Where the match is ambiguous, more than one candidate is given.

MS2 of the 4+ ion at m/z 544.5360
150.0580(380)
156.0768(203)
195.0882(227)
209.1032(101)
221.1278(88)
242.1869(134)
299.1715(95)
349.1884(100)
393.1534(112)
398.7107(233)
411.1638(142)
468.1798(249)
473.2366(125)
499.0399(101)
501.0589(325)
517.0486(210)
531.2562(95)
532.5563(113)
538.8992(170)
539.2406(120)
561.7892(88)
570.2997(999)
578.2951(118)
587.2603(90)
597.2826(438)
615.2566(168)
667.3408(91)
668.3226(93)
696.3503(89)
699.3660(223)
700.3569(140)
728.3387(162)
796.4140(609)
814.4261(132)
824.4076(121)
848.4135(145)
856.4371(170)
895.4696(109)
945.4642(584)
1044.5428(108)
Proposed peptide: FKDSAHGFLKVPPRMDAKM, probability 90%
Elemental formula: C98H155N27O25S2
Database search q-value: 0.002
Protein's organism: Homo sapiens
Measured neutral mass: 2174.115 Da
Peaks accounted for: y1+ at 150.0580 | y3+ at 349.1884 | y7+ at 848.4135 | y8+ at 945.4642 | y8++ at 473.2366 | y9+ at 1044.5428 | b5-H2O+ at 531.2562 | b6-H2O+ at 668.3226 | int DSAH at 411.1638 | int PPRMD at 597.2826 | int PRMDAK at 699.3660

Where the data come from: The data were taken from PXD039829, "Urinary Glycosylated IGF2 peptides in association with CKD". Sample origin: Homo sapiens. Sample details: material: urine; method: CE-MS/MS, Orbitrap Velos, positive mode, HCD. No enzymatic digestion preceded the measurement of these peptides.